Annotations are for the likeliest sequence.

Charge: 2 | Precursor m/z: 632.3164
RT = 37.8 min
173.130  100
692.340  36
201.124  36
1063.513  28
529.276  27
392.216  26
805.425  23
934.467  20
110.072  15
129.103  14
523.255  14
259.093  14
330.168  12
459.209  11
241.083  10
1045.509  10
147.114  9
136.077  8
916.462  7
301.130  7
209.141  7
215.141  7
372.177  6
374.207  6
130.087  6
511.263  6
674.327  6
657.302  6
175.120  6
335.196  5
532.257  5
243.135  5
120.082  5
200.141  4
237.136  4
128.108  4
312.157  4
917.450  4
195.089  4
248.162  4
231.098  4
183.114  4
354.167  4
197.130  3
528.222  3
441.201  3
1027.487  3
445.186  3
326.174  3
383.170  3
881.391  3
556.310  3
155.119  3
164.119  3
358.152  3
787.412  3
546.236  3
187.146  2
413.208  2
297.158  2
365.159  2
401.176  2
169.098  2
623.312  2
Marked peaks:
- imm H, 110.072
- y1-H2O, 129.103
- y1-NH3, 130.087
- imm Y, 136.077
- y1, 147.114
- a2, 173.130
- b2-H2O, 183.114
- int HG, 195.089
- b2, 201.124
- int LE-CO, 215.141
- int EE-CO, 231.098
- int EE-H2O, 241.083
- int LE, 243.135
- y2, 248.162
- int EE, 259.093
- int YH, 301.130
- b3-H2O, 312.157
- b3, 330.168
- y3, 335.196
- int LEE-H2O, 354.167
- int YHG, 358.152
- int LEE, 372.177
- y4-H2O, 374.207
- int HGST, 383.170
- y4, 392.216
- b4-H2O, 441.201
- int YHGS, 445.186
- b4, 459.209
- y5-H2O, 511.263
- y9-H2O²⁺, 523.255
- y5, 529.276
- y9²⁺, 532.257
- p-H2O²⁺, 623.312
- y6-H2O, 674.327
- y6, 692.340
- y7-H2O, 787.412
- y7, 805.425
- y8-H2O, 916.462
- y8-NH3, 917.450
- y8, 934.467
- y9-H2O, 1045.509
- y9, 1063.513
ID: SLEEIYHGSTK
ID confidence: very strong
Elemental formula: C55H86N14O20
Calculated monoisotopic mass: 1262.6143 Da
Mass error: +3.1 ppm
Intensity explained: 87%
Bond coverage: 9 of 10
Protein match: DnaJ homolog subfamily B member 5 (DNAJB5, O75953)
Protein positions: 178-188
Protein's organism: Homo sapiens
Precursor neutral mass: 1262.618 Da

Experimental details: The sample is from Homo sapiens. Fragmentation mode: HCD.